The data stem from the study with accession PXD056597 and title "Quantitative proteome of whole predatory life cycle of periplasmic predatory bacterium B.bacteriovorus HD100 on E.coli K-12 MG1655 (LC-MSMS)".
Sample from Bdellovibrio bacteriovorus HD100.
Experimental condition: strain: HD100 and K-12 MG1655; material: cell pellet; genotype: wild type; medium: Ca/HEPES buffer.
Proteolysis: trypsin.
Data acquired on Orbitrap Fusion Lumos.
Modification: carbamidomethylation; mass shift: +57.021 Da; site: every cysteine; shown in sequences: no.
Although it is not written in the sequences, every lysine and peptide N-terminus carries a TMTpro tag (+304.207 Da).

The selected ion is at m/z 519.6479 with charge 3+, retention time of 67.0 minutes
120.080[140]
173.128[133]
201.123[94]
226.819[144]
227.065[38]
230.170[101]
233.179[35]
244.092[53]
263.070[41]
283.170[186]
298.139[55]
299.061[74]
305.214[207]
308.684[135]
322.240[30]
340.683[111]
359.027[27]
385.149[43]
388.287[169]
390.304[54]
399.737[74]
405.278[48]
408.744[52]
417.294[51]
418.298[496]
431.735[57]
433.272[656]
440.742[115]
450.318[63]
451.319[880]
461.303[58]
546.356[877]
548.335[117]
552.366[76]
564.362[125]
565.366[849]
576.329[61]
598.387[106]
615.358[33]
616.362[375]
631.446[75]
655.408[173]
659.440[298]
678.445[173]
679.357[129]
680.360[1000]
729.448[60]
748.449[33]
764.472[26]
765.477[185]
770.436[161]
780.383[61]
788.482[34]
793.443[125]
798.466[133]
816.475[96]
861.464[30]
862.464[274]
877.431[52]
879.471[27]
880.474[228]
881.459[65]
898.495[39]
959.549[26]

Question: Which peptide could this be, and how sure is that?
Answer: QLIQDGFK (confident)

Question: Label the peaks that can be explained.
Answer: 120.080 immonium F, 305.214 tag ion, 405.278 a1, 433.272 b1, 440.742 y5-H2O 2+, 451.319 y1, 546.356 b2, 598.387 y2, 631.446 a3, 655.408 y3, 659.440 b3, 770.436 y4, 881.459 y5-NH3, 898.495 y5, 959.549 b6

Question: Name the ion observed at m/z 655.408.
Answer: Peak at m/z 655.408, assigned y3: the last 3 residues (GFK), charge 1+.